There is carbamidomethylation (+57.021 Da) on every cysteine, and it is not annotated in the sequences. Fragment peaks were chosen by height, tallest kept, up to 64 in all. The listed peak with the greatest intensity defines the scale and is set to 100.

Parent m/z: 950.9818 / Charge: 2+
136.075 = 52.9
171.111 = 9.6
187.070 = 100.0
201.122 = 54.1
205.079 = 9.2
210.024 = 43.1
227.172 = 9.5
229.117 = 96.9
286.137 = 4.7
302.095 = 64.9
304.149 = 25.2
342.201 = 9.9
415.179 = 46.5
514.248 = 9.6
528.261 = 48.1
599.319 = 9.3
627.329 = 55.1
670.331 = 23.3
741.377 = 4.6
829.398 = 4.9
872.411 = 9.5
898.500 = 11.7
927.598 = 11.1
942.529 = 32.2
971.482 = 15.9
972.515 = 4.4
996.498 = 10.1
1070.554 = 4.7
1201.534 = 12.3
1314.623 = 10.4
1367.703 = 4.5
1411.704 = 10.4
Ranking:
  GEDLLVMAENEILAVVEG 0.99
Elemental formula: C82H137N19O30S
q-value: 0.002
Protein match: Co-chaperonin GroES (groES, Q88N56)
Organism: Pseudomonas putida
Marked peaks: 205.079 y2; 304.149 y3; 187.070 b2; 302.095 b3; 415.179 b4; 528.261 b5; 627.329 b6; 829.398 b8; 1201.534 b11; 1314.623 b12; 286.137 y3-H2O; 171.111 internal AV; 201.122 internal DL-CO; 227.172 internal LL; 229.117 internal DL; 342.201 internal DLL

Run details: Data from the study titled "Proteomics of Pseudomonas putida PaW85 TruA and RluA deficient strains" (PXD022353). Species: Pseudomonas putida KT2440. Conditions of this sample: strain: PaW85 (KT2440 isogenic); material: whole cells; genotype: truA deletion; medium: M9 glucose + casamino acids; time: mid-log phase. The proteins had been digested by trypsin. The mass spectrometer was LTQ Orbitrap XL.